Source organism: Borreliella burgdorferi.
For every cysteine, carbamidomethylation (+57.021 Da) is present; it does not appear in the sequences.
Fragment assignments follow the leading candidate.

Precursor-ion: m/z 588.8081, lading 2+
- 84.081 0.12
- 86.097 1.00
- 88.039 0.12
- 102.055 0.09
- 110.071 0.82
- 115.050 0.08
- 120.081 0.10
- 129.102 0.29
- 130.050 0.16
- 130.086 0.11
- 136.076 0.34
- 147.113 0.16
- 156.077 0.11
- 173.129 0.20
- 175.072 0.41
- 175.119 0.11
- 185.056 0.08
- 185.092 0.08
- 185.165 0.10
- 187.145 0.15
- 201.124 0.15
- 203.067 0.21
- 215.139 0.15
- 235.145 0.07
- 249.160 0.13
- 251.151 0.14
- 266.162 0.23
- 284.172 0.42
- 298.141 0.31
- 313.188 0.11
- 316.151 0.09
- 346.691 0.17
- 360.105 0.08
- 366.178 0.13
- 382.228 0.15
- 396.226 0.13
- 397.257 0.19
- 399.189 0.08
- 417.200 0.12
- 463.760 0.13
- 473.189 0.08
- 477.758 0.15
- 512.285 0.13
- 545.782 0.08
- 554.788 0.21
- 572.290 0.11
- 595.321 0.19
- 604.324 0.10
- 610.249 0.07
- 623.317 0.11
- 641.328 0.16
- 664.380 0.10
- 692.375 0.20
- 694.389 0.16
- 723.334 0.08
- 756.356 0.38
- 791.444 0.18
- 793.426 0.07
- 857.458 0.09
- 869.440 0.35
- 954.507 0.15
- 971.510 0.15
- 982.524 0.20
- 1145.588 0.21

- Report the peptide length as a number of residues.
  Residues: 9.

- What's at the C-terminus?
  Lysine, symbol K.

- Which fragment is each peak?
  [(84.081, "immonium K-17"), (86.097, "immonium L/I"), (102.055, "immonium E"), (110.071, "immonium H"), (129.102, "y1-18"), (130.086, "y1-17"), (147.113, "y1"), (266.162, "y2-18"), (284.172, "y2"), (397.257, "y3"), (595.321, "y5-98")]

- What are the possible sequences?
  KEIIS[Phospho]ELHK
Probability: 0.99

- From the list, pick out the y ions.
  y1, y2 and y3.

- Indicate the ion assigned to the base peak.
  m/z 86.097 is immonium L/I: the immonium ion of leucine or isoleucine.